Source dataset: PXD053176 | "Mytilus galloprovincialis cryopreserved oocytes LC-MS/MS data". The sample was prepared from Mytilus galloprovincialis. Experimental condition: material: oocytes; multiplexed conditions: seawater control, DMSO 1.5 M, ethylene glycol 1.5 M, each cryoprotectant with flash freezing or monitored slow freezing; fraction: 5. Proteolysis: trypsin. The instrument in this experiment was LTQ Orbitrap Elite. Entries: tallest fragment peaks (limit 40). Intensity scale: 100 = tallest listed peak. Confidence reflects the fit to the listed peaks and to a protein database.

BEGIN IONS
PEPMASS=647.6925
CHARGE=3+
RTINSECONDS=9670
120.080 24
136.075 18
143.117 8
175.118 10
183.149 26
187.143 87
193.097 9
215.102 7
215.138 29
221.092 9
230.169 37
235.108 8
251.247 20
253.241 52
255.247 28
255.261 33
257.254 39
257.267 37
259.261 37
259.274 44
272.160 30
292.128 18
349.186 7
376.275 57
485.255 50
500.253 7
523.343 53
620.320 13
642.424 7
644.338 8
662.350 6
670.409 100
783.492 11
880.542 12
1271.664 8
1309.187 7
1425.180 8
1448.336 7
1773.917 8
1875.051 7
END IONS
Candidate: TLGVGYAAVDNPIFFK[TMT6plex]
Probability correct: 99%
Not ruled out: none in contention
PTMs: a TMT 6/10/11-plex tag on K16 | Theoretical neutral mass: 1940.0610 Da | Share of listed intensity explained: 54% | Backbone bonds with an ion: 8 of 15 | Protein match: NAD(P) transhydrogenase, mitochondrial (MGAL_10B079845, A0A8B6HSX3) | Residues: 1025-1040 | Neutral mass: 1940.056 Da | Stretches of unproven order: T1-L2, V4-A7, A8-N11
What each peak is: 670.409 = y3, 187.143 = a2, 376.275 = y1, 523.343 = y2, 230.169 = whole tag, 272.160 = b3, 215.138 = b2, 120.080 = Imm-F, 292.128 = int GYA, 136.075 = Imm-Y, 880.542 = y5, 783.492 = y4, 193.097 = int GY-CO, 221.092 = int GY, 235.108 = int YA, 1271.664 = b13, 644.338 = b7-H2O, 215.102 = int VD, 662.350 = b7